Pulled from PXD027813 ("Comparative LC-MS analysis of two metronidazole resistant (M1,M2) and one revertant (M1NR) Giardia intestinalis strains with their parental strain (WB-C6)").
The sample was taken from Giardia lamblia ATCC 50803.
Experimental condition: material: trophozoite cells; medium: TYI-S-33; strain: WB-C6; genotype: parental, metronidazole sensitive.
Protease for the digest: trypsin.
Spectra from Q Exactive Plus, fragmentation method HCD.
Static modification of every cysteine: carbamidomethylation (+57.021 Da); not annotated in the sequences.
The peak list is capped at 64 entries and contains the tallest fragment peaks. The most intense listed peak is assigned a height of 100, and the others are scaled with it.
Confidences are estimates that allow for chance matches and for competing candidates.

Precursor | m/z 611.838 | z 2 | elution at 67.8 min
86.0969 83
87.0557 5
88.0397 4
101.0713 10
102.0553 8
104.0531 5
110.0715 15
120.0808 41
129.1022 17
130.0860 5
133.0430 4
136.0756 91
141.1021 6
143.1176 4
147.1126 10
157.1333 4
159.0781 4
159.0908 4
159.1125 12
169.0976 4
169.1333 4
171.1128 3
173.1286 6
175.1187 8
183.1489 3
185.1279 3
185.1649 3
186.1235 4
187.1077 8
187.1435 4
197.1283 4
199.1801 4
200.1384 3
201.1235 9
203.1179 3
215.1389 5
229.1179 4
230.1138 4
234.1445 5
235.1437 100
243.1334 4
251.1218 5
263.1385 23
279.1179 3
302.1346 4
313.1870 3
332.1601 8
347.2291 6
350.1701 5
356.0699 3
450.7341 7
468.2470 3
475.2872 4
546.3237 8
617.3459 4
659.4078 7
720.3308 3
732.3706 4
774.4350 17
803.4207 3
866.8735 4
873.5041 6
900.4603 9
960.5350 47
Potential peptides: {"YVSVDLAQLSK": "high"}
Mods: none | Monoisotopic mass: 1221.6605 Da | Matched intensity: 72% | Bonds covered: 9 of 10 | Protein match: Uncharacterized protein (GL50803_0014704, A8B666) | Position in protein: 860-870 | Taxon: Giardia intestinalis | Neutral mass: 1221.661 Da | Residues whose order the peaks leave open: Y1-V2
Matched peaks:
* 147.1126 = y1
* 234.1445 = y2
* 347.2291 = y3
* 475.2872 = y4
* 546.3237 = y5
* 659.4078 = y6
* 774.4350 = y7
* 873.5041 = y8
* 960.5350 = y9
* 263.1385 = b2
* 350.1701 = b3
* 129.1022 = y1-H2O
* 130.0860 = y1-NH3
* 332.1601 = b3-H2O
* 235.1437 = a2
* 157.1333 = int(LA-CO)
* 159.1125 = int(VS-CO)
* 169.0976 = int(VS-H2O)
* 173.1286 = int(LS-CO)
* 185.1279 = int(LA)
* 187.1077 = int(VS)
* 201.1235 = int(LS)
* 229.1179 = int(DL)
* 302.1346 = int(SVD)
* 313.1870 = int(LAQ)
* 86.0969 = immonium L/I
* 88.0397 = immonium D
* 101.0713 = immonium Q
* 136.0756 = immonium Y